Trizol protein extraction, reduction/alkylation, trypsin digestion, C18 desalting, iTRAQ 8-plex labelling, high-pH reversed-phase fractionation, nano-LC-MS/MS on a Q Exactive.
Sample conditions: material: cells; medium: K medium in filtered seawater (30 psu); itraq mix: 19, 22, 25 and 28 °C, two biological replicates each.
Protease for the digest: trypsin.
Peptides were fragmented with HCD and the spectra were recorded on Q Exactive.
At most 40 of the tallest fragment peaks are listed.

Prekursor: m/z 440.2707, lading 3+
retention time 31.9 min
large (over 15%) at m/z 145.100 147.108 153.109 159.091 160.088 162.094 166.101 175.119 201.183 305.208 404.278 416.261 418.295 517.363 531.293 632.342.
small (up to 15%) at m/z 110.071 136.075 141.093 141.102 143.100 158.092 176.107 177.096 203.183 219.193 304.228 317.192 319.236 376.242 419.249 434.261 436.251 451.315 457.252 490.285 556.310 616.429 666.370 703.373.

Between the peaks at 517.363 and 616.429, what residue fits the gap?
Subtraction gives 99.066, which matches the residue mass of valine (V) (99.068).

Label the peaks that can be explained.
y1-NH3 (158.09), y1 (175.12), y3 (317.19), b1 (404.28), y4 (416.26), precursor-H2O 3+ (434.26), b2 (517.36), y5 (531.29), b3 (616.43), y6 (632.34), y7 (703.37)

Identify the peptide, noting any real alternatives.
(+304.21)-VLVATDVAAR
Estimated confidence: confident, 99%

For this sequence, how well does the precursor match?
The expected m/z is 440.2714, making the error -1.5 ppm.